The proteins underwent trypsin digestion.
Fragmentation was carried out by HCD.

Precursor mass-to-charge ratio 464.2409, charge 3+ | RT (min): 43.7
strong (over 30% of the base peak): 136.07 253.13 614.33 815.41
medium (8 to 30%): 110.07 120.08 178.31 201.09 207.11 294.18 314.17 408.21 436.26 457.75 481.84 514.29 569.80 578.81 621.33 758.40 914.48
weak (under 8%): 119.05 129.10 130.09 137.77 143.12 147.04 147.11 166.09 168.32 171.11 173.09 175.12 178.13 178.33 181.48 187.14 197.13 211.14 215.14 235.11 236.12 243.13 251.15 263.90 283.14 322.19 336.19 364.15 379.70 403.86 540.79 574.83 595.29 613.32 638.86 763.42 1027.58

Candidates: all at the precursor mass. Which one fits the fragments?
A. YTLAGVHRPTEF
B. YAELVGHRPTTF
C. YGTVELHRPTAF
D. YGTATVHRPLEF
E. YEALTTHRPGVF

Final answer: B, YAELVGHRPTTF. Ion matches (b and y): 3 for A, 15 for B, 3 for C, 4 for D and 8 for E.

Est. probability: 99%
Peak identities:
y1	166.09
y5	621.33
y6	758.40
y6++	379.70
y7	815.41
y7++	408.21
y8	914.48
y8++	457.75
y9	1027.58
y9++	514.29
y10++	578.81
y11++	614.33
b2	235.11
b3	364.15
b11++	613.32
y10-H2O++	569.80
a2	207.11
AE-CO internal	173.09
AE internal	201.09
EL-CO internal	215.14
EL internal	243.13
AEL internal	314.17
imm. H	110.07
imm. F	120.08
imm. Y	136.07